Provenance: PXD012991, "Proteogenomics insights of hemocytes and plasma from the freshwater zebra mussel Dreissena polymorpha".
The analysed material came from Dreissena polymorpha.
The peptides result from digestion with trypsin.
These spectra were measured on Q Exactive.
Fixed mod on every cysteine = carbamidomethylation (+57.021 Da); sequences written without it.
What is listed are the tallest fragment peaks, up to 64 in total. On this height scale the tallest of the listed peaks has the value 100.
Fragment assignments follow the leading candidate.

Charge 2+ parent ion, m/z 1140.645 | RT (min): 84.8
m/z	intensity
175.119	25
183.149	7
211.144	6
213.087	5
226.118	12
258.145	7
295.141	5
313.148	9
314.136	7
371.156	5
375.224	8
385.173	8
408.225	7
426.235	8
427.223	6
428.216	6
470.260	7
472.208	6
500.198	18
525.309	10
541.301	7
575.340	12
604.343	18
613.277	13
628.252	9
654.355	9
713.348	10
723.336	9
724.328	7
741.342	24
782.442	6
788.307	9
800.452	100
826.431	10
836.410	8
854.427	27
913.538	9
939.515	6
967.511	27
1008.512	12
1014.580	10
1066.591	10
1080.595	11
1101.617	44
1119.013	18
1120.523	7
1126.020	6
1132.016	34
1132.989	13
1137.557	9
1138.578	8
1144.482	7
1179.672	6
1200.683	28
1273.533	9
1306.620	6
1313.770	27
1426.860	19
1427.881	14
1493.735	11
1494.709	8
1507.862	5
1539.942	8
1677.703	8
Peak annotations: 375.224 y3, 575.340 y5, 800.452 y7, 913.538 y8, 1014.580 y9, 1101.617 y10, 1200.683 y11, 1313.770 y12, 1426.860 y13, 1539.942 y14, 211.144 b2, 427.223 b4, 741.342 b7, 854.427 b8, 967.511 b9, 1080.595 b10, 1179.672 b11, 258.145 y2-H2O, 782.442 y7-H2O, 723.336 b7-H2O, 836.410 b8-H2O, 183.149 a2, 713.348 a7, 826.431 a8, 939.515 a9, 226.118 PQ internal, 295.141 PQS-H2O internal, 313.148 PQS internal, 314.136 PTD internal, 385.173 PTDA internal, 426.235 IPQS internal, 428.216 ADQL internal, 470.260 DQLL internal, 500.198 PTDAD internal
Best match: IPTDADQLLLVSTIPQSLVEK [highly likely]
Matched intensity: 62%
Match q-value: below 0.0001
Order not shown by the fragments: I1-P2, T3-D4, A5-Q7, P15-Q16, S17-L18, V19-K21